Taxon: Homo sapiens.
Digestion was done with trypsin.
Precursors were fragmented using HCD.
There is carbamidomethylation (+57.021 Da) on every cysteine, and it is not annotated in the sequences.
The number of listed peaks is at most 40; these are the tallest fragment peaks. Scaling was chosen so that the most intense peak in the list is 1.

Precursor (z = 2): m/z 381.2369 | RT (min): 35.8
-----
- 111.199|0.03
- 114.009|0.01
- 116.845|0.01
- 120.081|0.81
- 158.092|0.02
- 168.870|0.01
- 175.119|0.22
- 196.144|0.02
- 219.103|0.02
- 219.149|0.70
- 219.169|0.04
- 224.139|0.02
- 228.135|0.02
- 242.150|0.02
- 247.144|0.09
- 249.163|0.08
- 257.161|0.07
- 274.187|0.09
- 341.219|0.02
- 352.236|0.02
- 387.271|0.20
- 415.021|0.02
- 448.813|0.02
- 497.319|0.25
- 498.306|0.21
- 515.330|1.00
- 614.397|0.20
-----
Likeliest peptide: FVQLVR
Est. probability: 0.99
Cleavages seen: 5 of 5
Peak assignments:
175.119  y1
274.187  y2
387.271  y3
515.330  y4
614.397  y5
247.144  b2
158.092  y1-17
257.161  y2-17
497.319  y4-18
498.306  y4-17
219.149  a2
228.135  int(VQ)
242.150  int(QL)
341.219  int(VQL)
120.081  Imm-F